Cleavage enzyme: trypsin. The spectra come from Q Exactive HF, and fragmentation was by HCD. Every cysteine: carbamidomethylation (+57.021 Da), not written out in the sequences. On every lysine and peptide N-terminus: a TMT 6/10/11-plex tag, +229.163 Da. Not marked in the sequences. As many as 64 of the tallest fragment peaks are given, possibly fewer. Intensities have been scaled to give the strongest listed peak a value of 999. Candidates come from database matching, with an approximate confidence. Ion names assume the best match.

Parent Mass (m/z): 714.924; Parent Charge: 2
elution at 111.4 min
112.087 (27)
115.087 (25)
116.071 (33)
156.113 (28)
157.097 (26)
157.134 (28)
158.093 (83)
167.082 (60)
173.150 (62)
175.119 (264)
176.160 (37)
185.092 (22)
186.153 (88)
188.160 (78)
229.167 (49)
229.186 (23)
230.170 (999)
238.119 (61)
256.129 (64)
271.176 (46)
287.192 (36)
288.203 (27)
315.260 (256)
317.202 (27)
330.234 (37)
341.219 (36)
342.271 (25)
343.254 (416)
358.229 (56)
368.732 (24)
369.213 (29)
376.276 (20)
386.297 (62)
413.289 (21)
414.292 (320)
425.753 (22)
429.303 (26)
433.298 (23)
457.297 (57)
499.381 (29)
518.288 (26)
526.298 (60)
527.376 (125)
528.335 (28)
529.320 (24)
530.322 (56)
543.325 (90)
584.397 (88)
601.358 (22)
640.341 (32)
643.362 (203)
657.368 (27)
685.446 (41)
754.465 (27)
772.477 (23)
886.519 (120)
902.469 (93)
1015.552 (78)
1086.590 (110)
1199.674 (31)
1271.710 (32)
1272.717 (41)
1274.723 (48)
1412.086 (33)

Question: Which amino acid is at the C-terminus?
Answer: Arginine, R.

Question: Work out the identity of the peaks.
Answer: 112.087 (immonium R-NH3); 157.097 (internal PS-CO); 158.093 (y1-NH3); 167.082 (internal PS-H2O); 175.119 (y1); 185.092 (internal PS); 230.170 (cleaved tag); 238.119 (internal PSA-H2O); 256.129 (internal PSA); 271.176 (y2-NH3); 288.203 (y2); 315.260 (a1); 343.254 (b1); 369.213 (internal PSAL); 386.297 (a2); 414.292 (b2); 499.381 (a3); 526.298 (y5-NH3); 527.376 (b3); 543.325 (y5); 584.397 (b4); 640.341 (y6-NH3); 657.368 (y6); 685.446 (b5); 754.465 (b6-H2O); 772.477 (b6); 886.519 (b7); 902.469 (y9); 1015.552 (y10); 1086.590 (y11)

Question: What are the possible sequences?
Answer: {"LALGTSNPSALR": "99%"}

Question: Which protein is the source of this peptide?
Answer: Cell division cycle protein 48 (EMIHUDRAFT_439359, R1B302), residues 447 to 458; it is shared, with other genes numbering 1.

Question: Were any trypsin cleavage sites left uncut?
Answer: The peptide contains none.

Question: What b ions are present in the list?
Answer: b1, b2, b3, b4, b5, b6 and b7.